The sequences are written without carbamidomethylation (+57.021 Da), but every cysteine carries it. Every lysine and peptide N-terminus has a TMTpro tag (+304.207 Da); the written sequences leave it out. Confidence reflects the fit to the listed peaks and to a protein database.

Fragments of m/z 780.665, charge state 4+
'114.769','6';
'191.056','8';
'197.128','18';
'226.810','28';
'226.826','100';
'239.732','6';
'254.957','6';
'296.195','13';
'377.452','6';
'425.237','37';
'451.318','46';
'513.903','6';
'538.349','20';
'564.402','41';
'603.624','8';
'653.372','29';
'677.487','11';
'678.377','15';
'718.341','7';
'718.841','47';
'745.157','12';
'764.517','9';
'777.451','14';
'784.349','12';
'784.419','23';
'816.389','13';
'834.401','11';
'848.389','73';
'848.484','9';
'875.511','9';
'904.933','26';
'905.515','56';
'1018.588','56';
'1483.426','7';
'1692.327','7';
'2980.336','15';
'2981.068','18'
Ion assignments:
mz,ion
451.32,y1 +K
564.40,y2 +L
677.49,y3 +L
764.52,y4 +S
718.84,b10^2
848.39,b12^2 +MQ
904.93,b13^2 +L
Best candidate: M[+15.9949]VHNGIEYGDMQLIAEAYSLLK 90%
Chemical formula: C127[13C]14H225N29[15N]4O41S2; Calculated monoisotopic mass: 3118.6328 Da; Intensity explained: 31%; Observed mass: 3118.631 Da; Order not fixed by the main ion series: M1-D10, M11-Q12, I14-Y18
Likely co-fragmented peptide: MIEVAGIPVVELMDSK (3+, m/z 780.44): y2 538.35, y3 653.37, b3 678.38, b4 777.45, y4 784.42, b5 848.48, b7 1018.59

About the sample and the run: Enzyme: trypsin. Note that the instrument was Orbitrap Fusion Lumos.